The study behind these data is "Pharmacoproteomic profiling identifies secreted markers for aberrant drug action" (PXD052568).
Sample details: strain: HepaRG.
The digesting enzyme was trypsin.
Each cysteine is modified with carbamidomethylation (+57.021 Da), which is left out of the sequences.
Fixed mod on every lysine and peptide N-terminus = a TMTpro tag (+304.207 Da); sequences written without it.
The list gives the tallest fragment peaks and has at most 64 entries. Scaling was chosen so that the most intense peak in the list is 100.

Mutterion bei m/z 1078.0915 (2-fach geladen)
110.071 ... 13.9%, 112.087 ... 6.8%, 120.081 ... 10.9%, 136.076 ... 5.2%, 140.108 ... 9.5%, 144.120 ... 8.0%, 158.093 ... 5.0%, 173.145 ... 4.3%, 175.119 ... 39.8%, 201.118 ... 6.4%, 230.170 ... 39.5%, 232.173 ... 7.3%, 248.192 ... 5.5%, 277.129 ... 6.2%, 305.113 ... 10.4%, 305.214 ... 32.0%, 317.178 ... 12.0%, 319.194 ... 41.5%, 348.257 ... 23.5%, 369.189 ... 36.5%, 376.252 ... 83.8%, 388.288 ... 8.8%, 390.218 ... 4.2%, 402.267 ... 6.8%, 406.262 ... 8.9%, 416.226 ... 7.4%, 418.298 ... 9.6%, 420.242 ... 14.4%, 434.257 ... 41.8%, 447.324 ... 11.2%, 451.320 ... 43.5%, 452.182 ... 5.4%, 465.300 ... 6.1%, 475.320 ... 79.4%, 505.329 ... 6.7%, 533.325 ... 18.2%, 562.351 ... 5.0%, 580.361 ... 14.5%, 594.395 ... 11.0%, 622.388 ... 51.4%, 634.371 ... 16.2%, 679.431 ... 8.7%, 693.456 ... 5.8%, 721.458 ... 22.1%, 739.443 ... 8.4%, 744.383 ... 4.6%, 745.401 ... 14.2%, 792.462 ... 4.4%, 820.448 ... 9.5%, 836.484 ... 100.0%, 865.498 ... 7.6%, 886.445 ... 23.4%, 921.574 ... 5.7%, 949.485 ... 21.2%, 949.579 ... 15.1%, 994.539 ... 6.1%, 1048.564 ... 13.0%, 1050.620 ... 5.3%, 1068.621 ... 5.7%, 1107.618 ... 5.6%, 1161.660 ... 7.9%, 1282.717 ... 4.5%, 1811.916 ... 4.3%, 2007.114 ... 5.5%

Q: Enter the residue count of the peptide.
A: Its length is 13 residues.

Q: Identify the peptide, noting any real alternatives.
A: EVTWEVLEGEVEK
P(correct): 99%
Alternatives: nothing close

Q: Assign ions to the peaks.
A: 451.320 -> y1, 580.361 -> y2, 679.431 -> y3, 865.498 -> y5, 994.539 -> y6, 1107.618 -> y7, 434.257 -> b1, 533.325 -> b2, 634.371 -> b3, 820.448 -> b4, 949.485 -> b5, 1048.564 -> b6, 1161.660 -> b7, 562.351 -> y2-18, 406.262 -> a1, 505.329 -> a2, 792.462 -> a4, 305.214 -> tag ion

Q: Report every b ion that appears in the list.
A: b1, b2, b3, b4, b5, b6 and b7.